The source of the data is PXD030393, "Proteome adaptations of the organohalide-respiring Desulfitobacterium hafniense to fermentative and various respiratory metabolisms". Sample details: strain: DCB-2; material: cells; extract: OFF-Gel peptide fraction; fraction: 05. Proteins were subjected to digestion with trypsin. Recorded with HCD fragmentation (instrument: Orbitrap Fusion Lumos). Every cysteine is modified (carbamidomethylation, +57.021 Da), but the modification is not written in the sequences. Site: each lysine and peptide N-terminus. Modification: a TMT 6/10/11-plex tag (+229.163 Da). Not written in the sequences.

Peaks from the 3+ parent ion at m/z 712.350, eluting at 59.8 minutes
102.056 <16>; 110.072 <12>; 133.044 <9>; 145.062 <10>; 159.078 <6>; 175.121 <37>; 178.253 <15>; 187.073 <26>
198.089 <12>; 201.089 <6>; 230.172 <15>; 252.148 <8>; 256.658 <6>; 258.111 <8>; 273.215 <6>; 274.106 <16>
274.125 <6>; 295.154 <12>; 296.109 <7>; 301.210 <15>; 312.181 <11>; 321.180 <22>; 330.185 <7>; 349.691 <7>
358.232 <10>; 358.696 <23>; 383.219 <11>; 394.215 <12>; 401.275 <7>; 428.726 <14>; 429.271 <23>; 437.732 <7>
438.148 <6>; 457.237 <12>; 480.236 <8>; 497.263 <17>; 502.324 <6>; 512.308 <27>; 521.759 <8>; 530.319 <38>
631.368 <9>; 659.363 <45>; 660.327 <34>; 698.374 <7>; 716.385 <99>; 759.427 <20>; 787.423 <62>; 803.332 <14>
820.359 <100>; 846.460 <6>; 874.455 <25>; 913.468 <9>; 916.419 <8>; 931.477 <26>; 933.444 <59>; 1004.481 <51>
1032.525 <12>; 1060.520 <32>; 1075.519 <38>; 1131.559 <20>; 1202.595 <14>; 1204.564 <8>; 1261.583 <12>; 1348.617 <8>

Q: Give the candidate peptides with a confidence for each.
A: AGATEGASGEAAICYNAHR (high)

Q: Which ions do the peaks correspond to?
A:
175.121: y1
312.181: y2
383.219: y3
497.263: y4
660.327: y5
820.359: y6
933.444: y7
1004.481: y8
1075.519: y9
1204.564: y10
1261.583: y11
1348.617: y12
301.210: b1
358.232: b2
429.271: b3
530.319: b4
659.363: b5
716.385: b6
787.423: b7
874.455: b8
931.477: b9
1060.520: b10
1131.559: b11
1202.595: b12
295.154: y2-NH3
480.236: y4-NH3
803.332: y6-NH3
916.419: y7-NH3
512.308: b4-H2O
698.374: b6-H2O
913.468: b9-H2O
273.215: a1
401.275: a3
502.324: a4
631.368: a5
759.427: a7
846.460: a8
1032.525: a10
145.062: internal SG
159.078: internal AS
187.073: internal EG
201.089: internal EA
258.111: internal EGA
274.106: internal SGE
274.125: internal IC
438.148: internal CYN
102.056: imm. E
110.072: imm. H
133.044: imm. C(cam)
230.172: cleaved tag

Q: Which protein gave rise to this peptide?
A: DUF3842 family protein (Dhaf_3632, B8FQW2), residues 46 to 64.

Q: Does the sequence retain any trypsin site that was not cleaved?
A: No, none.